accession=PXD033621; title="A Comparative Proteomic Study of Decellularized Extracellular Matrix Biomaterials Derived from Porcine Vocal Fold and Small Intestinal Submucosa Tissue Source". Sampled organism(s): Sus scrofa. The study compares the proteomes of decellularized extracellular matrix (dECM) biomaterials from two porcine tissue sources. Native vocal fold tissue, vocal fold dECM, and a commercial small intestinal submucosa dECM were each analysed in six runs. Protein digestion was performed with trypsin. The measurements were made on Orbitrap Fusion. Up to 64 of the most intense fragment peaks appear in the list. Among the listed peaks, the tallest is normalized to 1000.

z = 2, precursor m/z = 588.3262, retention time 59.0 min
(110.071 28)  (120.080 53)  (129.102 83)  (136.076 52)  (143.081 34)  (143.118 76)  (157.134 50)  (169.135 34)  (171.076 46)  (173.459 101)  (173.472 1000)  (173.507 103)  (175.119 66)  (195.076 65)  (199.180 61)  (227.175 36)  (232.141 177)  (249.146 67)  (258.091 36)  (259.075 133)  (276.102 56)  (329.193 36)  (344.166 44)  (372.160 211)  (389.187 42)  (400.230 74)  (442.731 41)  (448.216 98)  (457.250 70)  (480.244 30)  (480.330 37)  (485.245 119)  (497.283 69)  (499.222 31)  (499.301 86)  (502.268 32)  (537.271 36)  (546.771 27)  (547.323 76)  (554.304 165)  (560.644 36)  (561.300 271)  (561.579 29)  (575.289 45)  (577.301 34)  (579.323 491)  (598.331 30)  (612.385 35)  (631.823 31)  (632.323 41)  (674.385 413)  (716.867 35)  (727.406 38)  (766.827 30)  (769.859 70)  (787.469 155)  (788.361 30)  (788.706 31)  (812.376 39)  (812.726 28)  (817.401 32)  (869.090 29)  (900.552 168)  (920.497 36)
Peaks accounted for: y1 = 175.12, y2 = 232.14, y4 = 448.22, y5 = 561.30, y6 = 674.39, y7 = 787.47, y8 = 900.55, b2 = 276.10, b3 = 389.19, b4 = 502.27, b2-H2O = 258.09, b2-NH3 = 259.08, b3-NH3 = 372.16, b4-NH3 = 485.25, b5-NH3 = 598.33, precursor-H2O(2+) = 579.32, internal LI-CO = 199.18, internal LI = 227.18
Sequence: QM[+15.9949]LIIITDGR
Conf.: 99%
Chemical formula: C50H90N14O16S
Share of listed intensity explained: 44%
Bond coverage: 7 of 9
Residues whose order the peaks leave open: Q1-M2, T7-D8